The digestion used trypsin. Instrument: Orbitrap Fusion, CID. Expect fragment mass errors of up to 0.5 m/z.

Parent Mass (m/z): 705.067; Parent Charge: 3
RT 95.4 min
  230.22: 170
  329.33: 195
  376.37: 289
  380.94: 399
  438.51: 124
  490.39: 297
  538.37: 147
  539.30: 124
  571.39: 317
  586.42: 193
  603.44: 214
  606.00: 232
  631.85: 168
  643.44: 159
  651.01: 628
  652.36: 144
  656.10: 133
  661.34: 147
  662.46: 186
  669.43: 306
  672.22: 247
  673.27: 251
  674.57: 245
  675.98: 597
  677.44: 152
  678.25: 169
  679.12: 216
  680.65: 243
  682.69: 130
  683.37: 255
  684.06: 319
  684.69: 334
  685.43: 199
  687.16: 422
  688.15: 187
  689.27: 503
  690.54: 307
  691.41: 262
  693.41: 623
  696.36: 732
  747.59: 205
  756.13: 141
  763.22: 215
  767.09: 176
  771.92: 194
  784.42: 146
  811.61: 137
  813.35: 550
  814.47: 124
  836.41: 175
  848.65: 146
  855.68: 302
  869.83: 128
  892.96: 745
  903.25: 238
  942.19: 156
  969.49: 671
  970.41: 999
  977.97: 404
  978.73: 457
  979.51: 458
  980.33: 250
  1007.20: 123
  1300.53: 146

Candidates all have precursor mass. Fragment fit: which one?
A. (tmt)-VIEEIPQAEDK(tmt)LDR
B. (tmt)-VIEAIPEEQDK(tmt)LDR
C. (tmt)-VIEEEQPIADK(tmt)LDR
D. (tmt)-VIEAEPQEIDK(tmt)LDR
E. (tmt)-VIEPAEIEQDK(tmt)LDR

Selected: A, (tmt)-VIEEIPQAEDK(tmt)LDR. Matched ions (b and y): 13 for A, 9 for B, 9 for C, 10 for D and 10 for E.

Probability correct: 99%
Matched peaks: 380.94 (y4++), 438.51 (y5++), 538.37 (y7++), 1300.53 (y9), 651.01 (y9++), 771.92 (y11++), 836.41 (y12++), 892.96 (y13++), 329.33 (b1), 571.39 (b3), 813.35 (b5), 677.44 (b10++), 970.41 (b13++), 814.47 (b5 13C)